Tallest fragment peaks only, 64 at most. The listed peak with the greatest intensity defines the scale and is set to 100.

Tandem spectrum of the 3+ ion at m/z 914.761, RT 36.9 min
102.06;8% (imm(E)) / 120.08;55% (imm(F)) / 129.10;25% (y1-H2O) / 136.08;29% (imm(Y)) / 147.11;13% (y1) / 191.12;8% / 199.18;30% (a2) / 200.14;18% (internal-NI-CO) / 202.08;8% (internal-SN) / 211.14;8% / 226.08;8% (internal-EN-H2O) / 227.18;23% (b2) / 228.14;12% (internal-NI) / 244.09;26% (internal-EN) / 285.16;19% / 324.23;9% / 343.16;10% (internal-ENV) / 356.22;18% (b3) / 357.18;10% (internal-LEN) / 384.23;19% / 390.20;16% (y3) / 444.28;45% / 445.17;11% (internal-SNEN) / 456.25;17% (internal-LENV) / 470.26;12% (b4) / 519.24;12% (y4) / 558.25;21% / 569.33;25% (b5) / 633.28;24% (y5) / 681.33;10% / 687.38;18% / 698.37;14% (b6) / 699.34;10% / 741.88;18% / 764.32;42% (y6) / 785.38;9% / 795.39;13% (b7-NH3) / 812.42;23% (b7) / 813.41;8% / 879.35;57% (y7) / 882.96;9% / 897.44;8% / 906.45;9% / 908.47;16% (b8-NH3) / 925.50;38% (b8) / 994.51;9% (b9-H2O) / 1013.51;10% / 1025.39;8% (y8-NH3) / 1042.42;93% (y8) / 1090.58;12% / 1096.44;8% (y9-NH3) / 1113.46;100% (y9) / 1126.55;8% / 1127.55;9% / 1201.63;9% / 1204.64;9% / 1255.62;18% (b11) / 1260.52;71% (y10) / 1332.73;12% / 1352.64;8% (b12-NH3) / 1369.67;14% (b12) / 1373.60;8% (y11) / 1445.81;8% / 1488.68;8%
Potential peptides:
1. ILENVENISNENLFAYDMNENEK (99%)
PTMs: none
Elemental formula: C117H180N30O44S
Calculated monoisotopic mass: 2741.2490 Da
Matched intensity: 75%
Bond coverage: 18 of 22
Source protein: Arginine--tRNA ligase (argS, Q6LYG5)
Taxon: Methanococcus maripaludis
Order not shown by the fragments: S9-E11, N21-E22
Probably mixed in: AVNVIQNADTIFVPISK/2 at m/z 915.02, with 285.16: b3; 384.23: b4; 444.28: y4; 1445.81: y13

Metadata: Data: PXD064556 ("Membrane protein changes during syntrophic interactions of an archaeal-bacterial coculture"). Species in the dataset: Nitratidesulfovibrio vulgaris str. Hildenborough and Methanococcus maripaludis S2. Experimental condition: treatment: monoculture; material: whole cells; medium: CCMA medium, anaerobic, 37 °C; time: stationary phase. Digestion was done with trypsin. These are HCD spectra acquired on Orbitrap Exploris 480.